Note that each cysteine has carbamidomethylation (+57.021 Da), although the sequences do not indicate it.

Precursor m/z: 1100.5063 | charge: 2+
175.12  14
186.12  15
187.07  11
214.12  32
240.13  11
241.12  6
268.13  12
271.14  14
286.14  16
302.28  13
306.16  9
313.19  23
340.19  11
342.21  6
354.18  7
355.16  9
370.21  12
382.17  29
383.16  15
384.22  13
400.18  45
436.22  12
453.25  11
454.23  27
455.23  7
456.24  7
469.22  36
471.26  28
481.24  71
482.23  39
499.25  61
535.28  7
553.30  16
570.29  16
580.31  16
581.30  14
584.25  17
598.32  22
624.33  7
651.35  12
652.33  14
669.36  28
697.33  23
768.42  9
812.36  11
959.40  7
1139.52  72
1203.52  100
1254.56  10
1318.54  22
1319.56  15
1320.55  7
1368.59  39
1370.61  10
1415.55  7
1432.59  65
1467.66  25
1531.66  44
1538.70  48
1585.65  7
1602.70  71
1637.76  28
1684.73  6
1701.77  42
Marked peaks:
  175.12 y1 +R
  306.16 y2 +M
  469.22 y3 +Y
  584.25 y4 +D
  697.33 y5 +I
  812.36 y6 +D
  959.40 y7 +M(ox)
  1203.52 y9 +PF
  1318.54 y10 +D
  1432.59 y11 +N
  1531.66 y12 +V
  1602.70 y13 +A
  1701.77 y14 +V
  187.07 b2 +EG
  286.14 b3 +V
  400.18 b4 +N
  499.25 b5 +V
  598.32 b6 +V
  669.36 b7 +A
  768.42 b8 +V
  1139.52 y9-CH4SO
  1368.59 y11-CH4SO
  1415.55 y11-NH3
  1467.66 y12-CH4SO
  1538.70 y13-CH4SO
  1585.65 y13-NH3
  1637.76 y14-CH4SO
  1684.73 y14-NH3
  268.13 b3-H2O
  382.17 b4-H2O
  383.16 b4-NH3
  481.24 b5-H2O
  482.23 b5-NH3
  580.31 b6-H2O
  581.30 b6-NH3
  651.35 b7-H2O
  652.33 b7-NH3
  471.26 a5
  186.12 int VN-CO
  214.12 int VN
  271.14 int GVN
  313.19 int VNV
  370.21 int GVNV
  384.22 int NVVA
Match: EGVNVVAVNDPFM(ox)DIDYMR
Confidence: 0.99
Precursor mass error: +0.2 ppm; Matched intensity: 85%; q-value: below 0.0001; Protein match: Glyceraldehyde 3-phosphate dehydrogenase alternative name: imm downregulated 12 (GAP, D7FMT2); Residues: 24-42; Organism: Ectocarpus siliculosus; Order taken from the database: E1-G2, P11-F12

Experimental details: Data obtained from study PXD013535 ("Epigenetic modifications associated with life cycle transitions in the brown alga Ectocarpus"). Source organism: Ectocarpus siliculosus. Experimental condition: strain: Ec32; material: histones from isolated nuclei; extract: acid-extracted histones, SDS-PAGE gel band, protease digest. The digest was prepared with trypsin. Acquisition details: instrument Q Exactive HF-X, fragmentation HCD.